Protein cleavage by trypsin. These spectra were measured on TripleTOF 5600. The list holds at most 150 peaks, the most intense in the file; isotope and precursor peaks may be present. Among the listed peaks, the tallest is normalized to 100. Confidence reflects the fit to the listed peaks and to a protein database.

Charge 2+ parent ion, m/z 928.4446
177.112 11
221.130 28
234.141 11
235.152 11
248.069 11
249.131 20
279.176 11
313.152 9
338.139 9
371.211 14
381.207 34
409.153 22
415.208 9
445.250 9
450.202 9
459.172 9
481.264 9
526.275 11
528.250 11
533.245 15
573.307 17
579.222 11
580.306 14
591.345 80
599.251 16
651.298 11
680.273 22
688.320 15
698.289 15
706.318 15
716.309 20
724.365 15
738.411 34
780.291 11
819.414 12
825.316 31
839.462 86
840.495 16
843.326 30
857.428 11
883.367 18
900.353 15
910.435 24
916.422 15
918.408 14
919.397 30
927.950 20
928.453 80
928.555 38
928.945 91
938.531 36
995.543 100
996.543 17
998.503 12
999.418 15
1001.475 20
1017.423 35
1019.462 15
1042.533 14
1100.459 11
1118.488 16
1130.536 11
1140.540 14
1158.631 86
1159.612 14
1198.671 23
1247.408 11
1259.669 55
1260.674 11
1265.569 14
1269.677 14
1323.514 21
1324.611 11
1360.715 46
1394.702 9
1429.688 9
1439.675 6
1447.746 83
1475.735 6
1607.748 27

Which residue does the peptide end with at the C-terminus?
Residue: lysine (K).

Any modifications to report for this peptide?
Yes. Modification list: carbamidomethylation on C3.

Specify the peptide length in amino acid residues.
A total of 16 residues.

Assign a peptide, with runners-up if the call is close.
TFC[+57.0215]STTYGVTFPLFSK
Match confidence: 99%

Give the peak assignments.
221.130 [a2] | 234.141 [y2] | 248.069 [int C[+57.0215]S] | 249.131 [b2] | 381.207 [y3] | 409.153 [b3] | 445.250 [int VTFP] | 579.222 [b5-H2O] | 591.345 [y5] | 680.273 [b6-H2O] | 698.289 [b6] | 724.365 [y13^2+] | 738.411 [y6] | 839.462 [y7] | 843.326 [b7-H2O] | 900.353 [b8-H2O] | 928.453 [precursor^2+] | 928.945 [precursor^2+ isotope] | 938.531 [y8] | 995.543 [y9] | 996.543 [y9 isotope] | 999.418 [b9-H2O] | 1017.423 [b9] | 1100.459 [b10-H2O] | 1118.488 [b10] | 1158.631 [y10] | 1259.669 [y11] | 1260.674 [y11 isotope] | 1265.569 [b11] | 1360.715 [y12] | 1429.688 [y13-H2O] | 1447.746 [y13] | 1475.735 [b13] | 1607.748 [y14]